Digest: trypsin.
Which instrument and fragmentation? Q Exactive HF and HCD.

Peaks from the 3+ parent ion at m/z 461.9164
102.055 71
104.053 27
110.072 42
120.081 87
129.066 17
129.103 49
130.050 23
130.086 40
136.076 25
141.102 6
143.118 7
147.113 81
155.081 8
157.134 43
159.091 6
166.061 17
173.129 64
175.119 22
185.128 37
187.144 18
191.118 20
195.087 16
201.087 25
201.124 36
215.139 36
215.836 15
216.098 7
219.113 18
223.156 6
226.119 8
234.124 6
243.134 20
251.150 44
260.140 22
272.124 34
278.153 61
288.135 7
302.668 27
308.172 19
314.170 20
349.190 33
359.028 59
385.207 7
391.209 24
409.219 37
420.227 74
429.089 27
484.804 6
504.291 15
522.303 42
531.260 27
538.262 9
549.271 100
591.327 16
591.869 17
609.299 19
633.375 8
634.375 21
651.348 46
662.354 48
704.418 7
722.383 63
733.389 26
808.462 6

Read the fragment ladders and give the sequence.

Precursor m/z 461.9164, charge 3+, neutral mass 1382.727 Da.

y-ion ladder, read starting at the C-terminus, from H2O plus a proton (19.018):
y1 147.113: +128.095 = K
y2 278.153: +131.040 = M
y3 349.190: +71.037 = A
y4 420.227: +71.037 = A
y5 549.271: +129.044 = E
y6 662.354: +113.083 = L/I
y7 733.389: +71.035 = A
MH+ exceeds the last y ion by 650.35, corresponding to a gap, not read here

b ladder (N-terminus first), start = proton (1.007):
b2 251.150: +250.143 = a mass that would fit H + L/I
b3 308.172: +57.022 = G
b4 409.219: +101.047 = T
b5 522.303: +113.084 = L/I
b6 651.348: +129.045 = E
b7 722.383: +71.035 = A

Together the steps give [250.143 Da]GTLEALEAAMK, with each open stretch written as its mass. I and L are not distinguished.

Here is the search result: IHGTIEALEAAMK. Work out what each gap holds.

IH weighs 250.143, for the gap of 250.143.
The whole peptide comes to 1382.723 Da, against 1382.727 measured.

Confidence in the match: almost certain
Peak identities: y1 (147.113); y2 (278.153); y3 (349.190); y4 (420.227); y5 (549.271); y6 (662.354); y7 (733.389); b2 (251.150); b3 (308.172); b4 (409.219); b5 (522.303); b6 (651.348); b7 (722.383); y1-18 (129.103); y1-17 (130.086); y5-18 (531.260); b4-18 (391.209); b5-18 (504.291); a2 (223.156); int(AL-28) (157.134); int(AL) (185.128); int(TI-28) (187.144); int(HG) (195.087); int(EA) (201.087); int(TI) (215.139); int(IE) (243.134); int(EAA) (272.124); int(IEA) (314.170); int(ALEA) (385.207); E immonium (102.055); M immonium (104.053); H immonium (110.072)